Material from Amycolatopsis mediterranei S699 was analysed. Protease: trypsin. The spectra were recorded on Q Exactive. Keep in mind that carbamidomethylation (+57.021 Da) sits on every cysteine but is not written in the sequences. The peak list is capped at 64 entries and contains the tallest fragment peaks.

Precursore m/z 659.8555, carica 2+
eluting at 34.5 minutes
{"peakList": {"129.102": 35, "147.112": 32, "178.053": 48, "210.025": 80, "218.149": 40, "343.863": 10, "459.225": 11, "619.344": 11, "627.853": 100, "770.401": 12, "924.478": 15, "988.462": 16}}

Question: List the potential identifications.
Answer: RLEIEEM[Oxidation]ALAK
Posterior probability: 0.99

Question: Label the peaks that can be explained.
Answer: 129.10 y1-H2O | 147.11 y1 | 218.15 y2 | 459.23 b7^2+ | 627.85 prec-CH4SO^2+ | 770.40 b6 | 924.48 b8-CH4SO | 988.46 b8

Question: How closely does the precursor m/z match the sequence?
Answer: That is an error of +0.2 ppm, since the calculated m/z is 659.8554.

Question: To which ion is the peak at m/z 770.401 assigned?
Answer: It is b6 at m/z 770.401: the first 6 residues (RLEIEE), charge 1+.

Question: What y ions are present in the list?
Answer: y1 and y2.